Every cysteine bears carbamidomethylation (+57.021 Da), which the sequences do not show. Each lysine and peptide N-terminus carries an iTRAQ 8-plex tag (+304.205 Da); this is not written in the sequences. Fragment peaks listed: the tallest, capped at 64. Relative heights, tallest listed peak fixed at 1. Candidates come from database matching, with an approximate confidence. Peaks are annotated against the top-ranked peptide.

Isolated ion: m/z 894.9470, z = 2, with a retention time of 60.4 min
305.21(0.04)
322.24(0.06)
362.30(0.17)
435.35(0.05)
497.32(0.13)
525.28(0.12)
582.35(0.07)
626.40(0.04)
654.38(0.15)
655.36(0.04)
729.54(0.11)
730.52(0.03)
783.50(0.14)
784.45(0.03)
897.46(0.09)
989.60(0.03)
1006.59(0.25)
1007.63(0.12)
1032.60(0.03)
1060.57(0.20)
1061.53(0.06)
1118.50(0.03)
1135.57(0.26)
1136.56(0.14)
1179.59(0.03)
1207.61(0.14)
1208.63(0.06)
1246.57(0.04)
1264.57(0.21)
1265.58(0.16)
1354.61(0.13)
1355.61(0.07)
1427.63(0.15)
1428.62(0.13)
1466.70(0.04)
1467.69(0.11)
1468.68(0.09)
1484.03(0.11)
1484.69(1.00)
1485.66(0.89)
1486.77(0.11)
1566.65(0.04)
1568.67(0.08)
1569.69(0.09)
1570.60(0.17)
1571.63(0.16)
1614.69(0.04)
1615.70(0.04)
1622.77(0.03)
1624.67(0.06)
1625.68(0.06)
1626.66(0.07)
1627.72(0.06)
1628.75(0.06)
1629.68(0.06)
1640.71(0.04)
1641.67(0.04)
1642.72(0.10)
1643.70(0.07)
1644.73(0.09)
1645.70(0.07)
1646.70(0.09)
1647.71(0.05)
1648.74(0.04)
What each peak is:
y(2)+ +FR 322.24
y(3)+ +I 435.35
y(4)+ +F 582.35
y(5)+ +F 729.54
y(7)+ +NY 1006.59
y(8)+ +E 1135.57
y(9)+ +E 1264.57
y(10)+ +Y 1427.63
b(1)+ +G 362.30
b(2)+ +Y 525.28
b(3)+ +E 654.38
b(4)+ +E 783.50
b(5)+ +N 897.46
b(6)+ +Y 1060.57
b(7)+ +F 1207.61
b(8)+ +F 1354.61
b(9)+ +I 1467.69
b(10)+ +F 1614.69
y(2)-NH3+ 305.21
y(7)-NH3+ 989.60
y(8)-NH3+ 1118.50
y(9)-H2O+ 1246.57
a(2)+ 497.32
a(3)+ 626.40
a(6)+ 1032.60
a(7)+ 1179.59
b(3)+ iso1 655.36
y(5)+ iso1 730.52
b(4)+ iso1 784.45
y(7)+ iso1 1007.63
b(6)+ iso1 1061.53
y(8)+ iso1 1136.56
b(7)+ iso1 1208.63
y(9)+ iso1 1265.58
b(8)+ iso1 1355.61
y(10)+ iso1 1428.62
b(9)+ iso1 1468.68
b(10)+ iso1 1615.70
Possible sequences: {"GYEENYFFIFR": 0.99}
Calculated monoisotopic mass: 1787.8826 Da | Cleavages seen: 10 of 10 | Protein: RNA polymerase II-associated factor 1 homolog (Paf1, Q4V886) | Measured neutral mass: 1787.879 Da

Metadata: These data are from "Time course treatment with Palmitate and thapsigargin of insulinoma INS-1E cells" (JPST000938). Organism of origin: Rattus rattus. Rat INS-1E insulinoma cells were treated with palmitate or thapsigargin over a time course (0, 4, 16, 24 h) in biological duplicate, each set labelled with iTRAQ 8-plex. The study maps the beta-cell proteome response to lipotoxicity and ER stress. The protease used was trypsin. These are CID spectra acquired on LTQ Orbitrap Velos. Low-resolution MS/MS; allow 0.5 m/z on fragment masses.